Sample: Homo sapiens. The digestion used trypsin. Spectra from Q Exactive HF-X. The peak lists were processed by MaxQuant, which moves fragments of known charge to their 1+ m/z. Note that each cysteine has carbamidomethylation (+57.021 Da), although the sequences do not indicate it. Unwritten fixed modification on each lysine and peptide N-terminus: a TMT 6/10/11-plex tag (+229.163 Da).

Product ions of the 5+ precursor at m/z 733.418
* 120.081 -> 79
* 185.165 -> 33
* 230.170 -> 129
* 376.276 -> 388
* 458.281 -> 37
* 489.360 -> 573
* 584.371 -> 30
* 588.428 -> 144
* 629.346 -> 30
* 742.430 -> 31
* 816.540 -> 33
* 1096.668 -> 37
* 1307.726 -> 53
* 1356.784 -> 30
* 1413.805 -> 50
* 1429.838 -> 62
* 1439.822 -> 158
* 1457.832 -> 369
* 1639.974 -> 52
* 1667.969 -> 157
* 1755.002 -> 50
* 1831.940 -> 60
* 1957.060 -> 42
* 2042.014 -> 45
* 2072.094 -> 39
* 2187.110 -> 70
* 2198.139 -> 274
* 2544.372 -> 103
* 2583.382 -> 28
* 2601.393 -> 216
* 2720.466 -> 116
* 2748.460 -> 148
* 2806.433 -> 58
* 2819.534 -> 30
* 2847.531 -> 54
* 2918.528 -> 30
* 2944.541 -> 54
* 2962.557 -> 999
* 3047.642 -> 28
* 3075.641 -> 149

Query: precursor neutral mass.
In daltons, 3662.054, from (m/z − 1.00728) × 5.

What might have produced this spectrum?
IDGNLVVRPYTPISSDDDKGFVDLVIK
Chance of being right: 0.99

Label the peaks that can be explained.
* 2962.557 = b23
* 489.360 = y2
* 376.276 = y1
* 1457.832 = b11
* 2601.393 = b20
* 1439.822 = b11-H2O
* 1667.969 = b13
* 3075.641 = b24
* 2748.460 = b21
* 588.428 = y3
* 230.170 = whole tag
* 2720.466 = a21
* 2544.372 = b19
* 120.081 = immonium F
* 2187.110 = b18
* 1429.838 = a11
* 2847.531 = b22
* 2944.541 = b23-H2O
* 1639.974 = a13
* 1755.002 = b14
* 1957.060 = b16
* 2072.094 = b17
* 1096.668 = b8
* 458.281 = b2
* 816.540 = y5
* 742.430 = b5
* 629.346 = b4
* 1356.784 = b10
* 2819.534 = a22
* 3047.642 = a24
* 2583.382 = b20-H2O

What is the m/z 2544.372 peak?
Ion: b19. m/z: 2544.372. Corresponds to the first 19 residues (IDGNLVVRPYTPISSDDDK), charge 1+.

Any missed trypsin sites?
1 skipped, after K19.